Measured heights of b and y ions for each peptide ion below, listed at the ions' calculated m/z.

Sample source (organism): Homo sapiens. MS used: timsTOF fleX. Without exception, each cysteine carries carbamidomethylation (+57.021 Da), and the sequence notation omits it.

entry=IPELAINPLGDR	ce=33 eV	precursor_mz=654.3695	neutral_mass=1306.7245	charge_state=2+
# MZ;abundance;ion
784.431;781;y7
855.468;1000;y8
961.572;359;b9
968.552;469;y9
1097.595;828;y10

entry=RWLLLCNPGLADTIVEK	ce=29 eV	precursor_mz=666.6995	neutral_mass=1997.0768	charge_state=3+
# MZ;abundance;ion
842.471;600;b6
888.504;567;y8
945.525;383;y9
956.513;883;b7
1042.578;1000;y10
1110.588;617;b9

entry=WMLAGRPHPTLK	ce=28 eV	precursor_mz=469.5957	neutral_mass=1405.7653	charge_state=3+
# MZ;abundance;ion
715.371;256;b6
812.424;1000;b7
905.532;769;y8
949.482;590;b8
976.569;718;y9

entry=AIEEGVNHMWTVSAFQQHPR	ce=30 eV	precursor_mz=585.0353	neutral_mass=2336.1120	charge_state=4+
# MZ;abundance;ion
537.289;202;y4
665.348;109;y5
869.915;527;y14²⁺
883.453;78;y7
919.449;225;y15²⁺
947.960;364;y16²⁺
970.485;1000;y8
1069.554;171;y9
1167.525;101;b10
1170.601;116;y10

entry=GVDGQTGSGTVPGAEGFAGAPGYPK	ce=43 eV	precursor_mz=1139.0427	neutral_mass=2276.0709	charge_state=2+
# MZ;abundance;ion
759.327;709;b9
860.374;618;b10
959.443;655;b11
964.489;1000;y10
1056.496;491;b12

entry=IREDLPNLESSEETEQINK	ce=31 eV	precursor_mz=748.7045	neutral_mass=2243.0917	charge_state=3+
# MZ;abundance;ion
419.725;288;b7²⁺
807.386;725;b14²⁺
838.442;350;b7
861.431;513;y7
871.908;587;b15²⁺
923.439;562;y16²⁺
935.937;288;b16²⁺
951.526;387;b8
990.474;587;y8
992.479;438;b17²⁺
1049.500;775;b18²⁺
1077.506;1000;y9
1080.568;225;b9
1164.538;812;y10
1167.600;725;b10
1293.580;525;y11

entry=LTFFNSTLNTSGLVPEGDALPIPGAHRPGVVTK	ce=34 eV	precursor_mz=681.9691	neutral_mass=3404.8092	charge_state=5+
# MZ;abundance;ion
623.319;135;b5
756.473;135;y7
811.398;281;b7
842.978;448;y17²⁺
893.532;312;y8
907.500;406;y18²⁺
924.483;792;b8
956.026;1000;y19²⁺
1005.560;260;y20²⁺
1021.590;583;y10
1038.526;125;b9
1118.643;469;y11
1139.573;344;b10